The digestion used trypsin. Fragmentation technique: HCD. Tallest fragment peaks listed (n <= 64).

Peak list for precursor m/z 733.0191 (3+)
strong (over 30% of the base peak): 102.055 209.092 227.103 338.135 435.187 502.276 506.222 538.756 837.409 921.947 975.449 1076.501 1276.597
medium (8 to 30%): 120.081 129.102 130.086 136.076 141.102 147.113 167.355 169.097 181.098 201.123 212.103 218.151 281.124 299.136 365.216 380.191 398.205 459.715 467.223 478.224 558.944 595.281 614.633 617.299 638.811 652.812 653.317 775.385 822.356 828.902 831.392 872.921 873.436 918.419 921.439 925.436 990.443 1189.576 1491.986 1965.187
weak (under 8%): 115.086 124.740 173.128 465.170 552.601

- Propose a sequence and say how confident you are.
  EPEPAPNSVSITGSVDDHFAK, 99%

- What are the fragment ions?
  {"1076.501": "y10", "837.409": "y16^2", "227.103": "b2", "975.449": "y9", "338.135": "b3-H2O", "435.187": "b4-H2O", "102.055": "a1", "209.092": "b2-H2O", "506.222": "b5-H2O", "1276.597": "y12", "538.756": "y10^2", "502.276": "y4", "921.439": "b9", "617.299": "y5", "638.811": "y12^2", "147.113": "y1", "918.419": "y8", "129.102": "y1-H2O", "201.123": "y2-NH3", "459.715": "y8^2", "828.902": "y16-NH3^2", "169.097": "internal-PA", "299.136": "internal-PNS", "212.103": "internal-PN", "141.102": "internal-PA-CO", "614.633": "y18^3", "872.921": "y17^2", "990.443": "b19^2", "467.223": "internal-PAPNS", "1189.576": "y11", "831.392": "y7", "595.281": "y11^2", "120.081": "Imm-F", "218.151": "y2", "130.086": "y1-NH3", "380.191": "internal-PAPN", "365.216": "y3", "281.124": "internal-PNS-H2O", "822.356": "b8"}